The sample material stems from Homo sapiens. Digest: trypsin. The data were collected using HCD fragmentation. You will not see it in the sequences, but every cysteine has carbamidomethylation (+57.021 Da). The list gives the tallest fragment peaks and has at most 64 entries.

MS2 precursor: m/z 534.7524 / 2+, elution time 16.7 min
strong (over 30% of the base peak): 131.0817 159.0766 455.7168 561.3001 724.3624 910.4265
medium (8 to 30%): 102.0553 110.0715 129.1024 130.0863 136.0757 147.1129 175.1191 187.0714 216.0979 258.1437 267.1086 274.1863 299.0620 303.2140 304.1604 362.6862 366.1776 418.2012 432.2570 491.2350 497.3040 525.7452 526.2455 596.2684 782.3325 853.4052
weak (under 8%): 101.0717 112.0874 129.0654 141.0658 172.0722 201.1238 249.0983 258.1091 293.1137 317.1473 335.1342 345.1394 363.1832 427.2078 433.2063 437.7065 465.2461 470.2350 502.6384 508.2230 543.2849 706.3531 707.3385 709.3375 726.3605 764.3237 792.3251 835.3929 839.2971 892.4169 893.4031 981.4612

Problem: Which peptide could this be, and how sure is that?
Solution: SAGEYEERK (prob. 99%)

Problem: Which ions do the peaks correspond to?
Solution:
101.0717,internal AG-CO
102.0553,immonium E
112.0874,immonium R-NH3
129.0654,internal AG
129.1024,y1-H2O
130.0863,y1-NH3
131.0817,a2
136.0757,immonium Y
141.0658,b2-H2O
147.1129,y1
159.0766,b2
187.0714,internal GE
216.0979,b3
258.1091,internal AGE
293.1137,internal EY
303.2140,y2
317.1473,a4
345.1394,b4
362.6862,y5^2
418.2012,y6-H2O^2
427.2078,y6^2
432.2570,y3
455.7168,y7^2
491.2350,y8^2
525.7452,precursor-H2O^2
526.2455,precursor-H2O^2 iso1
543.2849,y4-H2O
561.3001,y4
706.3531,y5-H2O
707.3385,y5-NH3
724.3624,y5
835.3929,y6-H2O
853.4052,y6
892.4169,y7-H2O
893.4031,y7-NH3
910.4265,y7
981.4612,y8